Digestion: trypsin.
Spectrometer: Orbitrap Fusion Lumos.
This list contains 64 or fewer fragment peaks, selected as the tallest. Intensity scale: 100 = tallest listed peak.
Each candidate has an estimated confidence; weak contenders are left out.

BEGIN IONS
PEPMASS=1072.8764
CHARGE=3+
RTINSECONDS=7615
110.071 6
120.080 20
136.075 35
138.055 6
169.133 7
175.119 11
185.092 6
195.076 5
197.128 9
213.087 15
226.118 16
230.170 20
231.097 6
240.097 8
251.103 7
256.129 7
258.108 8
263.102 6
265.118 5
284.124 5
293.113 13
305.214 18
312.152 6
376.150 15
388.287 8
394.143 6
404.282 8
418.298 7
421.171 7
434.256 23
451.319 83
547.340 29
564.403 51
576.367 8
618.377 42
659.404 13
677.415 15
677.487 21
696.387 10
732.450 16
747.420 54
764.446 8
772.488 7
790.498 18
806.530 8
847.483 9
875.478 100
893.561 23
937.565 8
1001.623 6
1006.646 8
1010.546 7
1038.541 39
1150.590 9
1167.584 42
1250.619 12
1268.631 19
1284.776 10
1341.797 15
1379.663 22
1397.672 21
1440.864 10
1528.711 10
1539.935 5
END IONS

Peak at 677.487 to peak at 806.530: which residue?
The separation is 129.043, consistent with glutamate (E) at residue mass 129.043.

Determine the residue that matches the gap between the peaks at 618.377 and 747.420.
The separation is 129.043, consistent with glutamate (E) at residue mass 129.043.

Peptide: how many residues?
Length: 21 residues.

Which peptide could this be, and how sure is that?
[TMTpro]-ELAEQYETEMFDYEQLSELLK[TMTpro] (99%)

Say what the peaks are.
120.080,F immonium
136.075,Y immonium
213.087,int. ET-H2O
231.097,int. ET
240.097,int. EQ-H2O
258.108,int. EQ
263.102,int. FD
265.118,int. YE-CO
293.113,int. YE
305.214,intact tag
394.143,int. MFD
421.171,int. EQY
434.256,b_1
451.319,y_1
547.340,b_2
564.403,y_2
618.377,b_3
677.487,y_3
747.420,b_4
806.530,y_4
847.483,a_5
875.478,b_5
893.561,y_5
1006.646,y_6
1010.546,a_6
1038.541,b_6
1167.584,b_7
1250.619,b_8-H2O
1268.631,b_8
1379.663,b_9-H2O
1397.672,b_9
1528.711,b_10

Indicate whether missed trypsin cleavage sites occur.
No site was missed.

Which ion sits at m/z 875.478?
It is b_5 at m/z 875.478: the first 5 residues (ELAEQ), charge 1+.

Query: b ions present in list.
b1, b2, b3, b4, b5, b6, b7, b8, b9 and b10.

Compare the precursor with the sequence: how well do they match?
A theoretical m/z of 1072.8766 puts the error at -0.2 ppm.